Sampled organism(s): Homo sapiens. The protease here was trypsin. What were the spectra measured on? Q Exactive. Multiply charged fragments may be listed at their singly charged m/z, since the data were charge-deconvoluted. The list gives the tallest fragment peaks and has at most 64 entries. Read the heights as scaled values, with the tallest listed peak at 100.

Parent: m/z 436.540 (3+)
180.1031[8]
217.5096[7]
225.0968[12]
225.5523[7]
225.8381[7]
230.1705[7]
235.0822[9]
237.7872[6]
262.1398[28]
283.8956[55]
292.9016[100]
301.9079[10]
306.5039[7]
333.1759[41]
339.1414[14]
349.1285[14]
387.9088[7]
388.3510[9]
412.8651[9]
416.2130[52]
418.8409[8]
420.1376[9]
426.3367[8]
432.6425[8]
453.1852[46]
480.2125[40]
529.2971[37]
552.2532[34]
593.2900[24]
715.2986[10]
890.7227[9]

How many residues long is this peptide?
It has 11 residues.

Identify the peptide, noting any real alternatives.
NSHNVYIM[Oxidation]ADK
Chance of being right: 99%
Not ruled out: none close

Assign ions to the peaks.
- y2, 262.1398
- y3, 333.1759
- y4, 480.2125
- b3, 339.1414
- b4, 453.1852
- b5, 552.2532
- y4-CH4SO, 416.2130
- y5-CH4SO, 529.2971

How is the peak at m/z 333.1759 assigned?
It is y3 at m/z 333.1759: the last 3 residues (ADK), charge 1+.

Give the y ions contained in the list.
y2, y3 and y4.